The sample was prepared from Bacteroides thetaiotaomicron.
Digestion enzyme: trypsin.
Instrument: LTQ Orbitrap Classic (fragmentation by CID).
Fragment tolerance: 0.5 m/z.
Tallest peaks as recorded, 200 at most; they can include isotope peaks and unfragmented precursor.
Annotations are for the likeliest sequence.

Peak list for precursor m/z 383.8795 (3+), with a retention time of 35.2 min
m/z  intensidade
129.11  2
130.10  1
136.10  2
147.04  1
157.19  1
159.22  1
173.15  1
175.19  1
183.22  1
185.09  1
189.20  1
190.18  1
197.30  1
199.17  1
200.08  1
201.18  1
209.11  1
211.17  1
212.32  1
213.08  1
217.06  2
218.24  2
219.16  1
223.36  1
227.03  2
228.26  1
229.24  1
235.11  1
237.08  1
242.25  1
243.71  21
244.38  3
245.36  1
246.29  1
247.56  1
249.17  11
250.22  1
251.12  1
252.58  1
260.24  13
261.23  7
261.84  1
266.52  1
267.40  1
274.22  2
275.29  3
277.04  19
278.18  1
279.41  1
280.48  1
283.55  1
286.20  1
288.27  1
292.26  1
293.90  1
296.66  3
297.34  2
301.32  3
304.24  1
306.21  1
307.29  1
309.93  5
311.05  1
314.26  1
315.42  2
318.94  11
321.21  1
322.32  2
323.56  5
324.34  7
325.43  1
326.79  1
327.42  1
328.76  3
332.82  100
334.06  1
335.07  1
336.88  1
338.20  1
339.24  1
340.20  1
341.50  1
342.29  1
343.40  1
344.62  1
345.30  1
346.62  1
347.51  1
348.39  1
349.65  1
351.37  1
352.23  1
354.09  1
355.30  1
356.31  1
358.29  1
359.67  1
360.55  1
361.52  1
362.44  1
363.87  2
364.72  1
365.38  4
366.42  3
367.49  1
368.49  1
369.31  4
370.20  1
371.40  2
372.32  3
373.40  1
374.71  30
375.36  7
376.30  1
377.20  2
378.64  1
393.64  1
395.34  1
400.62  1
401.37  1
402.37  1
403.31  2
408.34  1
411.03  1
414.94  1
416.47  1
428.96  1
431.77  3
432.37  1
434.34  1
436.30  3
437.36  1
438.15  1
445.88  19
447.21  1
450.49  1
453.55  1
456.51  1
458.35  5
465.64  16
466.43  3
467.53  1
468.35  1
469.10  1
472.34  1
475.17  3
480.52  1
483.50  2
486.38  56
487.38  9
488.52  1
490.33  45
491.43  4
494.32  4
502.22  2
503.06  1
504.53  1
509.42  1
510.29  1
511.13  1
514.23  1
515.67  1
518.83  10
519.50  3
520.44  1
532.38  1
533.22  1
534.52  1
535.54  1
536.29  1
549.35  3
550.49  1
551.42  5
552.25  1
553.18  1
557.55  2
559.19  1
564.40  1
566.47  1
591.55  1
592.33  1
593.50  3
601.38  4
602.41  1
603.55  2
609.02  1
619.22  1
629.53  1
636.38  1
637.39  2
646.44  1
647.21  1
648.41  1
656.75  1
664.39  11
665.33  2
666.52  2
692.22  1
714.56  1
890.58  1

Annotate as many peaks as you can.
y2 +LK	260.24
y4 +PE	486.38
y4^2	243.71
y5 +D	601.38
y5^2	301.32
y8^2 +HNL	483.50
y9^2 +A	518.83
b3 +LAH	322.32
b4 +N	436.30
b5 +L	549.35
b5^2	275.29
b6 +D	664.39
b6^2	332.82
b8^2 +PE	445.88
y1-18	129.11
y4+i	487.38
b5+i	550.49
y5+i	602.41
b6+i	665.33

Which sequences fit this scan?
1) LAHNLDPELK, probability 0.99

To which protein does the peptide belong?
Putative sugar isomerase SIS-domain protein (kdsD, A0A0P0FKS7), residues 109 to 118.

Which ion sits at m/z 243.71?
mz=243.71; ion=y4^2; description=the last 4 residues (PELK), charge 2+

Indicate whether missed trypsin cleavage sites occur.
It has none.

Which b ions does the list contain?
b3, b4, b5, b6 and b8.